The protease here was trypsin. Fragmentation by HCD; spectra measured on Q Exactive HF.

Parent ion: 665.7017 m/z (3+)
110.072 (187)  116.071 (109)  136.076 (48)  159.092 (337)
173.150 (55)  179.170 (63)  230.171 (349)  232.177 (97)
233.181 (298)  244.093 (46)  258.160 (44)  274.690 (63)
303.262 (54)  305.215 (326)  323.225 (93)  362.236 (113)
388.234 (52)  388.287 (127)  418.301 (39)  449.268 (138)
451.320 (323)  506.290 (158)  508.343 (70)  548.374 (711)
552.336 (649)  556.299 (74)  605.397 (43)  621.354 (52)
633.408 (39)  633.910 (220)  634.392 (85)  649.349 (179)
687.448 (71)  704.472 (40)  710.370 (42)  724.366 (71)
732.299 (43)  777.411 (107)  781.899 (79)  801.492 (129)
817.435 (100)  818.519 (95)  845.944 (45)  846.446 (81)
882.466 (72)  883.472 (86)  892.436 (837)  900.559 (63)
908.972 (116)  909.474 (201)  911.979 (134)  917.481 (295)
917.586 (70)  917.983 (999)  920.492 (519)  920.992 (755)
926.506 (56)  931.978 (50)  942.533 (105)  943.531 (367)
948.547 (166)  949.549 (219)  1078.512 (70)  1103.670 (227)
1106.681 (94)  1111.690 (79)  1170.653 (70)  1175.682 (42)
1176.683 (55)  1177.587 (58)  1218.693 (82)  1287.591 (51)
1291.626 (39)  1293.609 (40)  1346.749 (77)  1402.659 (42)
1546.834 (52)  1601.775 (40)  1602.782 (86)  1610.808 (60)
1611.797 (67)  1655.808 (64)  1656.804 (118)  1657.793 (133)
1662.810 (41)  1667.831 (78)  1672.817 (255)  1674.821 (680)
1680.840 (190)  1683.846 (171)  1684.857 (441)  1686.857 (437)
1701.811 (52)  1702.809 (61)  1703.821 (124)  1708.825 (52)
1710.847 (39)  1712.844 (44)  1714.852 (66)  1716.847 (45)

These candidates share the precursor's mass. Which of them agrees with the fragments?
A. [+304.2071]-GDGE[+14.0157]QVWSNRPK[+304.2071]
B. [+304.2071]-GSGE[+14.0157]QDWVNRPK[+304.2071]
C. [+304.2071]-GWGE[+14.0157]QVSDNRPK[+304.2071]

It is B, [+304.2071]-GSGE[+14.0157]QDWVNRPK[+304.2071].

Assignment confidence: 90%
Fragment assignments: 159.092 -> imm W, 274.690 -> y2++, 305.215 -> cleaved tag, 362.236 -> b1, 449.268 -> b2, 451.320 -> y1, 506.290 -> b3, 548.374 -> y2, 552.336 -> y6++, 556.299 -> WVNR internal, 621.354 -> a4, 649.349 -> b4, 687.448 -> y3-NH3, 704.472 -> y3, 724.366 -> b10++, 777.411 -> b5, 801.492 -> y4-NH3, 817.435 -> y11++, 818.519 -> y4, 892.436 -> b6, 900.559 -> y5-NH3, 917.586 -> y5, 1078.512 -> b7, 1103.670 -> y6, 1177.587 -> b8, 1218.693 -> y7, 1291.626 -> b9, 1346.749 -> y8, 1546.834 -> y10